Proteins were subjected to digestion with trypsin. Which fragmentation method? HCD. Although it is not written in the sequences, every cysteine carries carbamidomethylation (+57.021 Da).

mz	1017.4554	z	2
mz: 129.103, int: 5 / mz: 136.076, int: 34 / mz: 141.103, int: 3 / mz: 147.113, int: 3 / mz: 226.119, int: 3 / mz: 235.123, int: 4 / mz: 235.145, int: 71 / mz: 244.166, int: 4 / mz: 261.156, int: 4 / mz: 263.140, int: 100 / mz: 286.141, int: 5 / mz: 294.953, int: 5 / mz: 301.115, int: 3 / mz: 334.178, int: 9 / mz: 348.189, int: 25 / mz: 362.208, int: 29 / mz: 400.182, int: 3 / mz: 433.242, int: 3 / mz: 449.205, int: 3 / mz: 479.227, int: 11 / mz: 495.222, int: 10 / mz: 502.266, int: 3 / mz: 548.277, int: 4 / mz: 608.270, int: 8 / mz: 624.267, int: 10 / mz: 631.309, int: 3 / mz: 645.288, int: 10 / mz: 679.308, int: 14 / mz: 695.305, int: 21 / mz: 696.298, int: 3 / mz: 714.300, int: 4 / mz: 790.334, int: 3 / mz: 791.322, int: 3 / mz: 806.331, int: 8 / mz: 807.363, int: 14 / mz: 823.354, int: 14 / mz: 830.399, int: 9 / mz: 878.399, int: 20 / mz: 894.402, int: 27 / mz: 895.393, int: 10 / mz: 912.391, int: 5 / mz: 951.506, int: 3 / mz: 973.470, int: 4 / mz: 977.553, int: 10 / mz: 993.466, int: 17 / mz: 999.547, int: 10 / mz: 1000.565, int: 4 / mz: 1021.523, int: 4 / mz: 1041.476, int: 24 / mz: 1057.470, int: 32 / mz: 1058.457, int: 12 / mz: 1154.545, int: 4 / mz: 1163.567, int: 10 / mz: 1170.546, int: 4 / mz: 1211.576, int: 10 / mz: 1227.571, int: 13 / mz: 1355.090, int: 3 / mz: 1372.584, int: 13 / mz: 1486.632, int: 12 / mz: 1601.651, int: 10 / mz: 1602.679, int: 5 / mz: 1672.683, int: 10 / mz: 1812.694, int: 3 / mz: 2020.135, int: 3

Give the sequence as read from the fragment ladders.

Precursor: m/z 1017.4554; charge: 2+; neutral mass: 2032.896 Da.

y ions in order from the C-terminus, measured from water plus a proton (19.018):
y1 147.113: +128.095 = K
y2 261.156: +114.043 = N
y3 348.189: +87.033 = S
y4 479.227: +131.038 = M
y5 608.270: +129.043 = E
y6 679.308: +71.038 = A
y7 807.363: +128.055 = Q
y8 878.399: +71.036 = A
y9 1041.476: +163.077 = Y
y10 1154.545: +113.069 = L/I
y11 1211.576: +57.031 = G
y13 1486.632: +275.056 = maybe C(+57.02) + D; order not shown
y14 1601.651: +115.019 = D
y15 1672.683: +71.032 = A
From: last y ion; to: whole peptide (MH+); difference: 361.22 = a gap that this step does not resolve

b ions, from the N-terminus, starting at a proton (1.007):
b2 263.140: +262.133 = maybe V + Y; order not shown
b3 362.208: +99.068 = V
b4 433.242: +71.034 = A
b5 548.277: +115.035 = D

The steps fix [262.133]VAD[275.056]GLYAQAEMSNK, where a mass stands for residues that they leave open. Mass does not tell L from I, so L stands for either.

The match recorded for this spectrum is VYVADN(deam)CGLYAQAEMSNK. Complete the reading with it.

Gap 262.133 -> VY (262.132)
Gap 275.056 -> N(deam)C(cam) (275.058)
Total: 2032.887 Da calculated, 2032.896 Da from the precursor.

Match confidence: confident, 99%
Interpreted peaks:
y1-H2O+	129.103
imm(Y)	136.076
y1+	147.113
a2+	235.145
y2+	261.156
b2+	263.140
int VAD	286.141
int YVA	334.178
y3+	348.189
b3+	362.208
int AQAE	400.182
b4+	433.242
int YVAD	449.205
y4+	479.227
b5+	548.277
y5+	608.270
b6-H2O+	645.288
y6+	679.308
y7-NH3+	790.334
y7+	807.363
y8+	878.399
y9+	1041.476
y10+	1154.545
y11+	1211.576
y13+	1486.632
y14+	1601.651
y15+	1672.683